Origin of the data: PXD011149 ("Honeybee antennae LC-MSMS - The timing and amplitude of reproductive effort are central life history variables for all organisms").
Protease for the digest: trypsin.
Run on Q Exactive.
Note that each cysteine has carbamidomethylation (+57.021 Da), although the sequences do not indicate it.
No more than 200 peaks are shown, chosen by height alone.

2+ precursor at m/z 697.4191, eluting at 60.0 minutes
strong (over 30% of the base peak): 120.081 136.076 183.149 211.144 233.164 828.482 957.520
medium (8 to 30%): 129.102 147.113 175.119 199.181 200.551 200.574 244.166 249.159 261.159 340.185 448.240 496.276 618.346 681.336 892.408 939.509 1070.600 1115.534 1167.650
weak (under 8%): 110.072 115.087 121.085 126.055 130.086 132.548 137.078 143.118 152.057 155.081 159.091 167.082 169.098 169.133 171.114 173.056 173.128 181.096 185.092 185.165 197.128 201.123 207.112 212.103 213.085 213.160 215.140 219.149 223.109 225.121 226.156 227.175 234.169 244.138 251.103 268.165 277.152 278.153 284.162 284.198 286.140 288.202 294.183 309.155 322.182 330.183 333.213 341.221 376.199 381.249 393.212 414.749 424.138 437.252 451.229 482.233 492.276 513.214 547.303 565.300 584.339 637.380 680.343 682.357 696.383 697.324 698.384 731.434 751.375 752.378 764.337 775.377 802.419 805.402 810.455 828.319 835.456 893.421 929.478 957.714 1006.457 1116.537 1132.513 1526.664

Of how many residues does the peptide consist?
13 amino acid residues.

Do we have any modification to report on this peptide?
No reportable modification.

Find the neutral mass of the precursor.
1392.824 Da; that is (m/z − 1.00728) times 2.

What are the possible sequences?
ILPIEPLAVDSVK [99%]

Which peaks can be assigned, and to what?
* 129.102 = y1-H2O+
* 130.086 = y1-NH3+
* 147.113 = y1+
* 199.181 = a2+
* 227.175 = b2+
* 284.198 = int(LAV)
* 286.140 = int(AVD)
* 333.213 = y3+
* 340.185 = int(PIE)
* 381.249 = int(PLAV)
* 414.749 = y8++
* 448.240 = y4+
* 496.276 = int(PLAVD)
* 547.303 = y5+
* 584.339 = y11++
* 618.346 = y6+
* 731.434 = y7+
* 810.455 = y8-H2O+
* 828.482 = y8+
* 939.509 = y9-H2O+
* 957.520 = y9+
* 1070.600 = y10+
* 1167.650 = y11+

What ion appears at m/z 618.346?
The signal at m/z 618.346 corresponds to y6+, namely the last 6 residues (AVDSVK), charge 1+.

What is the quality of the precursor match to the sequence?
Compared with the calculated m/z (697.4187), the error amounts to +0.6 ppm.